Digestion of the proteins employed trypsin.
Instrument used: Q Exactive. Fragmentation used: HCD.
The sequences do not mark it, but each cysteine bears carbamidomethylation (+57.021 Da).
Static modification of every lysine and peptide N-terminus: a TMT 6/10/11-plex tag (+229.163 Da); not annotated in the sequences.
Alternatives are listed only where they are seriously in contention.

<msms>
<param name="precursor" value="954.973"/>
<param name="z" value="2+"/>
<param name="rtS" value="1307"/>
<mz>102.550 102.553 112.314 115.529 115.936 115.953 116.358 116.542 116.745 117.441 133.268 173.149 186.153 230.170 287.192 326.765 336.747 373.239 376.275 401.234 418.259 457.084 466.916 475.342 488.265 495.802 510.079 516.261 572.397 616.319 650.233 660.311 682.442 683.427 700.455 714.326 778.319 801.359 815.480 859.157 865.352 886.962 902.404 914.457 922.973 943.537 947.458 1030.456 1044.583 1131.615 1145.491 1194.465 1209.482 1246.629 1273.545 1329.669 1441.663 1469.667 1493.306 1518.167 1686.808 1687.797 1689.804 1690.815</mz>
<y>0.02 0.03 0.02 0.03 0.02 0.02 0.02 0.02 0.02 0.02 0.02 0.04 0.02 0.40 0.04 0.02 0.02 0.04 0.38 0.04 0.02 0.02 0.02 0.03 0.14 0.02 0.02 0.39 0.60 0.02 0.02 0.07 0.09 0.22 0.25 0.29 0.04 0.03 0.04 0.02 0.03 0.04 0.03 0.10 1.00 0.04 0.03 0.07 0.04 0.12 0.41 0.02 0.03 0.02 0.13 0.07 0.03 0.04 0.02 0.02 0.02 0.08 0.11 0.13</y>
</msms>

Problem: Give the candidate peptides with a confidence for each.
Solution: GNDM(ox)DSTQDQPVK, high

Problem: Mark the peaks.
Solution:
* 376.275 = y1
* 475.342 = y2
* 572.397 = y3
* 700.455 = y4
* 815.480 = y5
* 943.537 = y6
* 1044.583 = y7
* 1131.615 = y8
* 1246.629 = y9
* 287.192 = b1
* 401.234 = b2
* 516.261 = b3
* 778.319 = b5
* 865.352 = b6
* 1209.482 = b9
* 682.442 = y4-H2O
* 683.427 = y4-NH3
* 714.326 = b5-CH4SO
* 801.359 = b6-CH4SO
* 902.404 = b7-CH4SO
* 1030.456 = b8-CH4SO
* 1145.491 = b9-CH4SO
* 1273.545 = b10-CH4SO
* 1469.667 = b12-CH4SO
* 373.239 = a2
* 488.265 = a3
* 922.973 = precursor-CH4SO++
* 230.170 = cleaved tag

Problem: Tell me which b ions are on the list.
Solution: b1, b2, b3, b5, b6 and b9.

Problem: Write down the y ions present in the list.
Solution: y1, y2, y3, y4, y5, y6, y7, y8 and y9.

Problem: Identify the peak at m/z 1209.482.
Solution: m/z 1209.482 is assigned as b9, that is, the first 9 residues (GNDMDSTQD), charge 1+.

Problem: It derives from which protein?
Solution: Glycylpeptide N-tetradecanoyltransferase 1 (Nmt1, Q8K1Q0), residues 68 to 80.